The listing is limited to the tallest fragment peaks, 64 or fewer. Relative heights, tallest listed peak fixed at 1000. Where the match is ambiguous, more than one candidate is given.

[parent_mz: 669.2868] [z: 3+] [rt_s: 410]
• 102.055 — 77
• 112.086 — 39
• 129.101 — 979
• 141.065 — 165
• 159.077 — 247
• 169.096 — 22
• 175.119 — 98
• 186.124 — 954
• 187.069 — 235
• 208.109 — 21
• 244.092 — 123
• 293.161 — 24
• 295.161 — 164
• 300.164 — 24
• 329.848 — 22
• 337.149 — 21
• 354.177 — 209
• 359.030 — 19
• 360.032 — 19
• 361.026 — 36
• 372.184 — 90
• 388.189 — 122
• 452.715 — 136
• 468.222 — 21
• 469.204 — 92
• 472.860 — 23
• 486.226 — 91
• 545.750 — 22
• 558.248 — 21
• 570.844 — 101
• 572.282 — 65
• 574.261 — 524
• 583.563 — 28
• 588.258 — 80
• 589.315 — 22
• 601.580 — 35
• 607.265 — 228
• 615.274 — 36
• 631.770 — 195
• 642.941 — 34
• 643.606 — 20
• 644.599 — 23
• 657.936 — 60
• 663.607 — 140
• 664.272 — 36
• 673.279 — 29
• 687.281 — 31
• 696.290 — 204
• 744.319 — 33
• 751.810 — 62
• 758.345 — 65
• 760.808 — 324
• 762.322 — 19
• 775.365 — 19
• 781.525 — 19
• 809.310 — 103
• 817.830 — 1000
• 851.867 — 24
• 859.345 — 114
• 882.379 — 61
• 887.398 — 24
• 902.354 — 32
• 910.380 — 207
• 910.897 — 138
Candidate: GEGKNEEDGGEEGESGNRR (secure, 99%)
Modified residues: none
Calculated mass: 2004.8369 Da
Intensity explained: 75%
Cleavages seen: 12 of 18
Neutral mass: 2004.839 Da
Fragment annotation:
y15^2: 817.83
internal-GK: 186.12
y11^2: 574.26
y14^2: 760.81
a2: 159.08
b2: 187.07
y17^3: 607.27
b4-H2O: 354.18
y17^2: 910.38
y13^2: 696.29
y12^2: 631.77
y5^2: 295.16
parent-NH3^3: 663.61
y8^2: 452.72
b3: 244.09
y7^2: 388.19
b8: 859.35
y15-NH3^2: 809.31
y1: 175.12
b5-NH3: 469.20
b5: 486.23
b4: 372.18
y16^3: 588.26
Imm-E: 102.06
y5-NH3: 572.28
y7-NH3: 758.35
y14-H2O^2: 751.81
Imm-R-NH3: 112.09
b6: 615.27
b7: 744.32
y13-H2O^2: 687.28
y8-NH3: 887.40
internal-GKN: 300.16
y5: 589.32
y10^2: 545.75
b5-H2O: 468.22

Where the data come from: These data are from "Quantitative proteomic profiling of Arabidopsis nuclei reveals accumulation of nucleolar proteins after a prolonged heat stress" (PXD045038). The sample was prepared from Arabidopsis thaliana. Sample conditions: strain: Col-0; material: seedling nuclei; time: 15-day-old seedlings; medium: MS medium with 1% sucrose; extract: nuclear protein extract. Protease: trypsin. Source instrument: Q Exactive Plus.